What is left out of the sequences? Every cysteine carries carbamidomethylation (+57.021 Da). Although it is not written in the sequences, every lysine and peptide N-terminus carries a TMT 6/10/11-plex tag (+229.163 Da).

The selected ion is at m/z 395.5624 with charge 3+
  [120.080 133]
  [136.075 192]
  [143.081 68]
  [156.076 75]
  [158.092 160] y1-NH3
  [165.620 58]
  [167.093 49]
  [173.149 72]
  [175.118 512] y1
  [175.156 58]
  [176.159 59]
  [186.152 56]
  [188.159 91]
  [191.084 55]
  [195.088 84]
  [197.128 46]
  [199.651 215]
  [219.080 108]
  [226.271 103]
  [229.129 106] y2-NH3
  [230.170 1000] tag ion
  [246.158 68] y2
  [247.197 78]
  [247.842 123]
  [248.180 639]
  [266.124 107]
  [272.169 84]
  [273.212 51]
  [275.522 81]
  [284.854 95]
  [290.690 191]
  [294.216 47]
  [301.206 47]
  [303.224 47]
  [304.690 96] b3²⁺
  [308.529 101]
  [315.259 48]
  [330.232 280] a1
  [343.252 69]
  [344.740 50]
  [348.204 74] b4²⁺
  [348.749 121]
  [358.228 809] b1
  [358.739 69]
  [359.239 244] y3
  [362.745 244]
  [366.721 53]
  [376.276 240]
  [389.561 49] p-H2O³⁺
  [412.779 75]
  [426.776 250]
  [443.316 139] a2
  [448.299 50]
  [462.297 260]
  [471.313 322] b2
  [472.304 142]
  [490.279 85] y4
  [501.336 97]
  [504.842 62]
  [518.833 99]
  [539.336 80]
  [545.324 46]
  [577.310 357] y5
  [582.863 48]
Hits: {"QIHSMIAR": "99%"}
Mods: only the fixed ones; Precursor error: -3.8 ppm; Intensity explained: 45%; Cleavages seen: 7 of 7; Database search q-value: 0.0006; Order taken from the database: none

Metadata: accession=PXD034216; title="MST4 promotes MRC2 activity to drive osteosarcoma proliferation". The sample comes from Homo sapiens. Sample details: strain: SaOS-2; material: osteosarcoma cells; tmt mix: MST4 overexpression and empty vector control, three replicates each. The digest was prepared with trypsin. Instrument = Orbitrap Fusion; fragmentation = HCD.